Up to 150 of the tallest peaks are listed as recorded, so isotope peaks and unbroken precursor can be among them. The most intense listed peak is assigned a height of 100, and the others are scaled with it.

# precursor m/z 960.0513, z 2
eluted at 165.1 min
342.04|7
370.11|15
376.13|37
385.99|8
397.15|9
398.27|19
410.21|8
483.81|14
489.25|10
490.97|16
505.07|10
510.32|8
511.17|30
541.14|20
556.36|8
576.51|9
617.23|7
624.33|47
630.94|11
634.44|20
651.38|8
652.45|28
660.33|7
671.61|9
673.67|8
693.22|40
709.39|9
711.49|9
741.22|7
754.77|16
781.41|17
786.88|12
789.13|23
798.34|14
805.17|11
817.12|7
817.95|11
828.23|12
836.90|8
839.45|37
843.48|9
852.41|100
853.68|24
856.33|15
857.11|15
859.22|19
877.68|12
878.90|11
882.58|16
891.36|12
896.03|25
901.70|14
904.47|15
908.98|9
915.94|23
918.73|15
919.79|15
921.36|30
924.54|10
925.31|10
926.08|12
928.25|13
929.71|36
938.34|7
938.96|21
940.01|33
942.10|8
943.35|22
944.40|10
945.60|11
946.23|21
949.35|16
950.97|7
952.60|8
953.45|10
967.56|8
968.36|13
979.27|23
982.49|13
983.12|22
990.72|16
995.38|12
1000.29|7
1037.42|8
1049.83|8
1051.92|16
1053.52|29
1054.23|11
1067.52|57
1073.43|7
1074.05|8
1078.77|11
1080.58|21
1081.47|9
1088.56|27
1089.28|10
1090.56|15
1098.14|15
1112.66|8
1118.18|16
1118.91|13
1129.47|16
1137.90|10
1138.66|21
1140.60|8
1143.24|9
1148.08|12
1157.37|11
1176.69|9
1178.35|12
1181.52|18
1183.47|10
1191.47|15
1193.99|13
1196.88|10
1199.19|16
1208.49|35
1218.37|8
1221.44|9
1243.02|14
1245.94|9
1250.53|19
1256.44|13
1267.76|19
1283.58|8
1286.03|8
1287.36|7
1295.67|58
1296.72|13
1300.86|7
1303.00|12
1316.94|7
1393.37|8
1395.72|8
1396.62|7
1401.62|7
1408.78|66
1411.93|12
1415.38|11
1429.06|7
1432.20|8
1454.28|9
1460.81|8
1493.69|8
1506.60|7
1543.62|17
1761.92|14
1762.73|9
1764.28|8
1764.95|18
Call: [TMT6plex]-PALLSQIDAEFEK[TMT6plex]
Confidence in the match: 99%
Could also be: n/a
Elemental formula: C82[13C]8H145N17[15N]2O26
Monoisotopic mass: 1918.0817 Da
Mass error: +3.3 ppm
Matched intensity: 32%
Protein match: Cytoskeleton-associated protein 5 (CKAP5, Q14008)
Residues: 799-811
Organism: Homo sapiens
Peak labels: a2 370.11; y1 376.13; b2 398.27; y2 505.07; b3 511.17; b4 624.33; y3 652.45; b5-H2O 693.22; b5 711.49; y4 781.41; b6 839.45; y5 852.41; prec-H2O++ 950.97; b7 952.60; y6 967.56; b8 1067.52; y7 1080.58; y7 13C 1081.47; b9 1138.66; y8 1208.49; b10-NH3 1250.53; b10 1267.76; y9 1295.67; y9 13C 1296.72; y10 1408.78; b12 1543.62

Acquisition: The sample derives from Homo sapiens. Proteins were subjected to digestion with trypsin. The measurements used Orbitrap Fusion as the mass spectrometer and CID for fragmentation. Expect fragment mass errors of up to 0.5 m/z.